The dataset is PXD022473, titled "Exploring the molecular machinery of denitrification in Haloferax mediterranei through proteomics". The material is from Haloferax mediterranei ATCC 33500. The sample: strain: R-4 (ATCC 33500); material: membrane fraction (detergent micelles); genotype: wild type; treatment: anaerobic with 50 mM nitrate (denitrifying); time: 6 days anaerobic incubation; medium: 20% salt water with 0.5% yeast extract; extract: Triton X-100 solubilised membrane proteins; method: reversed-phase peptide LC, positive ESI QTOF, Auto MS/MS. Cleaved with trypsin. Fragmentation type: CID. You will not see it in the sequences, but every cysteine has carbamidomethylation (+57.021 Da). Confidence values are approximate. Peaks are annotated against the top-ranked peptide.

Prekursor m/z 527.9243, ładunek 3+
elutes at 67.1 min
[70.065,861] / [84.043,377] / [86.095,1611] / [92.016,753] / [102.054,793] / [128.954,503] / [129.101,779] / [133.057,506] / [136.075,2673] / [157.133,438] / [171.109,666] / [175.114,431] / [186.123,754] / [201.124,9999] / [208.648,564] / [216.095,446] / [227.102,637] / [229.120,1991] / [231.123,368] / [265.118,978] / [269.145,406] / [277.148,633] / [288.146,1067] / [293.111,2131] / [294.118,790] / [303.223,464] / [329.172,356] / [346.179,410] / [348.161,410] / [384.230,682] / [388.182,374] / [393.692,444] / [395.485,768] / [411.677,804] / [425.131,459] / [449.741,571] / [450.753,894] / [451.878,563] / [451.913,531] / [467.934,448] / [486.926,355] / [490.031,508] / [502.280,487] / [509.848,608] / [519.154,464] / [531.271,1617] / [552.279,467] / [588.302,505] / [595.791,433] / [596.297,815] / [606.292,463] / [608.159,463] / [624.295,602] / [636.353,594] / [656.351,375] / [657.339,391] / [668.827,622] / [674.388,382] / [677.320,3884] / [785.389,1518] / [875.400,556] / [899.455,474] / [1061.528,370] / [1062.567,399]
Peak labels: 656.351 -> y(6), 785.389 -> y(7) +E, 449.741 -> y(8)++ +I, 1061.528 -> y(9) +Y, 531.271 -> y(9)++, 595.791 -> y(10)++ +E, 677.320 -> y(11)++ +Y, 229.120 -> b(2) +DI, 552.279 -> y(5)-NH3, 201.124 -> a(2), 265.118 -> int YE-CO, 293.111 -> int YE, 86.095 -> immonium L/I, 102.054 -> immonium E, 136.075 -> immonium Y
Proposed peptide: DIYEYIESHGTVR 99%
Mods: none
Calculated mass: 1580.7471 Da
Precursor error: +2.5 ppm
Backbone bonds with an ion: 6 of 12
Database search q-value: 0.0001
Species: Haloferax mediterranei
Precursor neutral mass: 1580.751 Da
Order not fixed by the main ion series: D1-I2, S8-R13